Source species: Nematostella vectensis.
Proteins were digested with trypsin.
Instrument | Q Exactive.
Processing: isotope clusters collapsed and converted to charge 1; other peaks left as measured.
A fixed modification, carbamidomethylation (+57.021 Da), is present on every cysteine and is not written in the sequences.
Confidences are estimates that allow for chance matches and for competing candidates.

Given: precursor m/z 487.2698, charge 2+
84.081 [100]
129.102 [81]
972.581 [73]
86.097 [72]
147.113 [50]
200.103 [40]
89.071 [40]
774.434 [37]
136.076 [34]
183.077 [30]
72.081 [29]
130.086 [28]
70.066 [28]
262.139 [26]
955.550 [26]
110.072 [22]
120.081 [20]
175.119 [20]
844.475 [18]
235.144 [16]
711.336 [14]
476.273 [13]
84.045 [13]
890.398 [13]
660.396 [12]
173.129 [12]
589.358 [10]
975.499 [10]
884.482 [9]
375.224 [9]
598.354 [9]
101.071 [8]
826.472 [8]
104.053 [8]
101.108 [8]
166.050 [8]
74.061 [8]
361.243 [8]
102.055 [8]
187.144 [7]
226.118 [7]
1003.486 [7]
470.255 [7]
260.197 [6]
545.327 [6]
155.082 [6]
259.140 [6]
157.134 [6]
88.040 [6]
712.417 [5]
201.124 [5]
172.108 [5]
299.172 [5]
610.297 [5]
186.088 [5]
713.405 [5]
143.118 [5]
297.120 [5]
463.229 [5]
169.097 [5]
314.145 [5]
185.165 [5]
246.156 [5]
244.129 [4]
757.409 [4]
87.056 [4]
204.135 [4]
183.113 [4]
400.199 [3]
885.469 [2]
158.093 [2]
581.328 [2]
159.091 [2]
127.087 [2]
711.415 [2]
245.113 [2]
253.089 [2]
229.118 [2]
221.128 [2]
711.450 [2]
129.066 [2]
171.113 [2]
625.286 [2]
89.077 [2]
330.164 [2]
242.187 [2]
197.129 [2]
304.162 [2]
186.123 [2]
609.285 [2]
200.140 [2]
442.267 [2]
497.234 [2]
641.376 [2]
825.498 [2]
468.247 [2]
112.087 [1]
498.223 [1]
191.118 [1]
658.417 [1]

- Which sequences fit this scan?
  1. AQNAIDTLK, 0.99

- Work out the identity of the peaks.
  - 147.113: y1
- 260.197: y2
- 361.243: y3
- 476.273: y4
- 589.358: y5
- 660.396: y6
- 774.434: y7
- 200.103: b2
- 314.145: b3
- 129.102: y1-18
- 130.086: y1-17
- 242.187: y2-18
- 757.409: y7-17
- 884.482: y8-18
- 885.469: y8-17
- 183.077: b2-17
- 297.120: b3-17
- 172.108: a2
- 299.172: int(NAI)
- 330.164: int(IDT)
- 74.061: Imm-T
- 84.045: Imm-Q-17
- 84.081: Imm-K-17
- 86.097: Imm-L/I
- 87.056: Imm-N
- 88.040: Imm-D
- 101.071: Imm-Q
- 101.108: Imm-K

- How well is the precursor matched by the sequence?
  The calculated m/z equals 487.2693; accordingly, the error equals +1.1 ppm.

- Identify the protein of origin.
  Rhodanese domain-containing protein (NEMVEDRAFT_v1g246755, A7SQG4), residues 140 to 148; it is shared, with other genes numbering 1.